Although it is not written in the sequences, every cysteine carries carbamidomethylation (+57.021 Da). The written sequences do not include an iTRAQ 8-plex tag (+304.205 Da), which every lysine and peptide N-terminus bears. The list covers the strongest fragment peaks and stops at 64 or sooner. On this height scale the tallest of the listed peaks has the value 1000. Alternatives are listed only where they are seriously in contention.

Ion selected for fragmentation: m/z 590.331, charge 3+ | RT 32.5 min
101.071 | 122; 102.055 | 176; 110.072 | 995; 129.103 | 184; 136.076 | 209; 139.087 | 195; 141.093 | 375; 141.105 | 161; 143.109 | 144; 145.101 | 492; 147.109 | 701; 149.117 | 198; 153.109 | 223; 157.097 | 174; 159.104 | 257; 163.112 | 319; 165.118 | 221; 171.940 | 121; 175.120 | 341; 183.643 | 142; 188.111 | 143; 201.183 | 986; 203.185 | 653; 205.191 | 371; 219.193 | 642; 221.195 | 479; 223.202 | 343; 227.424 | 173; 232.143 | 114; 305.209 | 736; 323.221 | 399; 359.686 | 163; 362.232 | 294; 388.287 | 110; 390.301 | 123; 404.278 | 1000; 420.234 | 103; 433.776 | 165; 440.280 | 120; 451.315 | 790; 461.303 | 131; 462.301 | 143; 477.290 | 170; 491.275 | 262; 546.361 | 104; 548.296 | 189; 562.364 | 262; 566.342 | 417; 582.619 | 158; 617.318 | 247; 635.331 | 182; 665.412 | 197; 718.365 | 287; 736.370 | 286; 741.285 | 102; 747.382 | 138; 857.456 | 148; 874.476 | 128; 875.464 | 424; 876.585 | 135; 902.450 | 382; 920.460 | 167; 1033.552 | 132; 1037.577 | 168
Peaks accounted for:
m/z 102.055: immonium E
m/z 305.209: tag ion
m/z 362.232: b1
m/z 451.315: y1
m/z 491.275: b2
m/z 548.296: b3
m/z 566.342: y2
m/z 617.318: b4-H2O
m/z 635.331: b4
m/z 665.412: y3
m/z 718.365: b5-H2O
m/z 736.370: b5
m/z 902.450: b7-H2O
m/z 920.460: b7
m/z 1033.552: b8
Candidate: GEGSTPSLAVDK
Match probability: 0.99
Also possible: nothing close
Modifications: only the fixed ones | Molecular formula: C62[13C]14H129N19[15N]2O26 | Monoisotopic mass: 1767.9828 Da | Bonds covered: 10 of 11 | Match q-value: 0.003 | Protein match: ITPR interacting domain containing 2 (ITPRID2, A0A452EE08) | Location: 311-322

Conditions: Sample source (organism): Capra hircus. Protease for the digest: trypsin. Measured on Q Exactive HF.